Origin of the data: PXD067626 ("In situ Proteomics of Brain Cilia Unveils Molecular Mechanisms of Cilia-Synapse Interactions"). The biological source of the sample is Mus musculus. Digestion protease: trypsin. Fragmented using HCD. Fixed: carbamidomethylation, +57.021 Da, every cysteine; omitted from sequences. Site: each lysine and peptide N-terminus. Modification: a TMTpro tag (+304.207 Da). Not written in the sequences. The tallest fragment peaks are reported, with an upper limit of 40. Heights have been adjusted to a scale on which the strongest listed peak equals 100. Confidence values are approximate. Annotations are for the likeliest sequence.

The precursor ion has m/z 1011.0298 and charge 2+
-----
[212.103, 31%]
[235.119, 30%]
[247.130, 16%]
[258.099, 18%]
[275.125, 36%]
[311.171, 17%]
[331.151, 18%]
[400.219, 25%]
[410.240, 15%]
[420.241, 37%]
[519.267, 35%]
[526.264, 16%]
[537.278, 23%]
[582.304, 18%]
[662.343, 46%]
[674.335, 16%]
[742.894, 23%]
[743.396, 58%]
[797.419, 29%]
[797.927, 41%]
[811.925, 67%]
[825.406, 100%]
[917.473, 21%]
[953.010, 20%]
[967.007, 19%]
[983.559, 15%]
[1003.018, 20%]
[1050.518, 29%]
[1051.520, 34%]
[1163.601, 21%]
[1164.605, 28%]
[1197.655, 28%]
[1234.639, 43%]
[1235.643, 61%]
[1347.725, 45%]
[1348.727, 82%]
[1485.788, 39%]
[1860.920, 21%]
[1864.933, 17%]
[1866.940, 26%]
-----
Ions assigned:
y4: 400.219
y5: 537.278
y6: 674.335
b1: 420.241
b3: 662.343
b4: 825.406
b7: 1050.518
b8: 1163.601
b9: 1234.639
b10: 1347.725
b11++: 742.894
internal PNV: 311.171
internal PGAIA: 410.240
b7 M+1: 1051.520
b8 M+1: 1164.605
b9 M+1: 1235.643
Candidate: DQNYPGAIAIHHPNVA, probability 0.99
Error: -0.0 ppm